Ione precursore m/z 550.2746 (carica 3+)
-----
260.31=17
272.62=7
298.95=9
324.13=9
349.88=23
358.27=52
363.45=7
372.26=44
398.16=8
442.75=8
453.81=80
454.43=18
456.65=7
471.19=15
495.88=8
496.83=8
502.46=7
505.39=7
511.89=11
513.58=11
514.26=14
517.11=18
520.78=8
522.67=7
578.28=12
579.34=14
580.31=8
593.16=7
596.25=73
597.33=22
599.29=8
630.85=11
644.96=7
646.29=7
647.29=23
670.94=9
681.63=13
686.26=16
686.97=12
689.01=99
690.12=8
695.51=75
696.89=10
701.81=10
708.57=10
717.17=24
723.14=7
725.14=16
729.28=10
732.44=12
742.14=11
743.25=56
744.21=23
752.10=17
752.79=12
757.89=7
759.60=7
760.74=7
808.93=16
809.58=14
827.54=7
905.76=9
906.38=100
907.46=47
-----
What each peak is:
mz,ion
260.31,y2
372.26,b6^2+
453.81,y7^2+
517.11,y4
578.28,b5-H2O
596.25,b5
597.33,b5 isotope
630.85,b10^2+
646.29,y5
689.01,y11^2+
695.51,b11^2+
743.25,b6
744.21,b6 isotope
752.10,b12^2+
752.79,y12^2+
906.38,y7
907.46,y7 isotope
Leading candidate: [Carbamidomethyl]-SKGEHFPYEQEIK (65%); alternatively another sequence or form (35%)

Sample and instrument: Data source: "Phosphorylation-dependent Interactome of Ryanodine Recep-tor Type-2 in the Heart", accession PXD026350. Taxon: Mus musculus. Sample conditions: material: heart ventricle lysate. The peptides result from digestion with trypsin. Recorded with CID fragmentation (instrument: LTQ Orbitrap Discovery). Fragment masses are of low resolution, good to about 0.5 m/z.